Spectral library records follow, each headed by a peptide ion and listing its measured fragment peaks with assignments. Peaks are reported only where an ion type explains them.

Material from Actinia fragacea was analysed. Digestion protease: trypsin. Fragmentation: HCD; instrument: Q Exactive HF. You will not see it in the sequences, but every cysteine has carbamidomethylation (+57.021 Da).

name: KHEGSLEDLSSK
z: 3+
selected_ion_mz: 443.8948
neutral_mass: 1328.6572
mz: [102.056,110.072,129.103,130.087,147.113,216.135,234.145,261.127,266.161,317.669,321.177,377.196,411.162,434.262,448.709,521.248,539.258,549.289,634.332,652.343,660.320,678.331,896.411]
intensity: [388,165,999,186,334,258,408,84,113,61,607,98,60,316,62,210,219,616,94,168,269,491,80]
ion: ["imm E","imm H","y1-18","y1-17","y1","y2-18","y2","b5-18(2+)","b2","b6-18(2+)","y3","b3-18","int HEGS","y4","b8(2+)","b5-18","b5","y5","b6-18","b6","y6-18","y6","b8"]
Estimated confidence: 99%

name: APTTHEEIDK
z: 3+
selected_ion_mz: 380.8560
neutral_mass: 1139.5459
mz: [102.055,110.071,129.102,130.086,141.102,147.112,169.097,262.139,340.159,357.176,368.152,385.685,436.209,486.734,504.265,615.294,633.308,695.297,770.368,871.410]
intensity: [190,464,999,489,200,403,78,152,55,326,60,223,80,197,97,62,175,81,220,61]
ion: ["imm E","imm H","y1-18","y1-17","a2","y1","b2","y2","int TTH","y9(3+)","int THE","y6(2+)","y7(2+)","y8(2+)","y4","y5-18","y5","int PTTHEE","y6","y7"]
Estimated confidence: 99%

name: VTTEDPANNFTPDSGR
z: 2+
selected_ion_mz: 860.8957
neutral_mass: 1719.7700
mz: [169.097,173.129,175.119,183.113,185.092,201.124,203.103,213.087,231.098,245.078,283.140,284.123,284.161,319.173,346.125,447.173,531.253,546.239,579.764,588.276,632.301,779.369,893.412,1007.451,1078.484,1158.514,1175.544,1290.573,1520.662]
intensity: [70,164,137,120,100,176,74,85,87,89,103,78,160,381,321,120,870,161,106,248,341,243,250,352,144,84,999,289,75]
ion: ["int PA","a2","y1","b2-18","int DP-28","b2","int TT","int DP","int TE","int ED","int PAN","int DPA","b3-18","y3","int TED","int TTED","y5","b5","y11-17(2+)","y11(2+)","y6","y7","y8","y9","y10","y11-17","y11","y12","y14"]
Estimated confidence: 99%

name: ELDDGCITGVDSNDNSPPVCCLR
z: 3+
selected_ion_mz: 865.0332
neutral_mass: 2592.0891
mz: [129.102,133.043,157.097,175.118,197.128,202.081,215.138,218.058,225.122,243.133,288.081,288.201,299.097,317.108,333.085,340.148,373.171,402.695,432.134,448.110,448.232,451.221,455.175,512.197,608.262,672.227,690.234,707.326,785.310,803.313,804.383,884.404,886.359,901.434,904.362,961.383,970.455,988.466,1060.449,1085.482,1102.514,1217.530,1533.625]
intensity: [28,49,45,55,62,27,136,29,47,37,37,49,36,59,38,39,37,80,29,40,88,748,35,54,236,54,78,53,33,30,467,27,44,999,30,36,30,180,49,36,87,48,34]
ion: ["int GV-28","imm C(cam)","int GV","y1","int PV","int SN","a2","int GC","b2-18","b2","int DDG","y2","int DSN-18","int DSN","int DGC","b3-18","int TGVD","y6(2+)","int DSND","int DDGC","y3","y7(2+)","b4-18","b5-18","y4","b6-18","b6","y5","b7-18","b7","y6","y7-17","b8-18","y7","b8","b9","y8-18","y8","b10","y9-17","y9","y10","y13"]
Estimated confidence: 99%

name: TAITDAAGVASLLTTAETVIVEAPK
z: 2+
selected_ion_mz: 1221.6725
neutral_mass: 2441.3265
mz: [173.093,244.166,286.177,315.203,359.156,401.202,444.245,484.240,502.251,543.316,555.278,573.289,626.314,644.325,656.398,683.336,701.346,782.406,800.417,853.440,856.515,871.452,940.473,985.560,1053.556,1056.594,1157.640,1258.689,1371.775,1484.856,1571.890,1642.926,1741.989,1799.015,1870.056]
intensity: [212,430,201,386,200,137,345,194,248,369,301,237,334,233,339,343,450,254,487,146,211,245,165,182,132,352,427,769,816,290,628,999,197,452,167]
ion: ["b2","y2","b3","y3","int TDAA","int AITD","y4","b5-18","b5","y5","b6-18","b6","b7-18","b7","y6","b8-18","b8","b9-18","b9","b10-18","y8","b10","b11-18","y9","b12-18","y10","y11","y12","y13","y14","y15","y16","y17","y18","y19"]
Estimated confidence: 99%

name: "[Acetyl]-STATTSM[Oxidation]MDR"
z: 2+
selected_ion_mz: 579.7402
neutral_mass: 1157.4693
mz: [102.055,104.053,175.118,213.086,231.097,284.123,290.144,302.133,421.183,568.218,571.228,591.253,655.253,692.297,756.301,793.348,857.345,864.381,928.380]
intensity: [188,775,601,999,340,387,157,248,128,145,578,352,459,488,535,823,845,249,163]
ion: ["a1","imm M","y1","b2-18","b2","b3-18","y2","b3","y3","y4","parent-17(2+)","b6","y5","y6-64","y6","y7-64","y7","y8-64","y8"]
Estimated confidence: 85%
Runners-up: [Acetyl]-STATTSMM[Oxidation]DR, 15%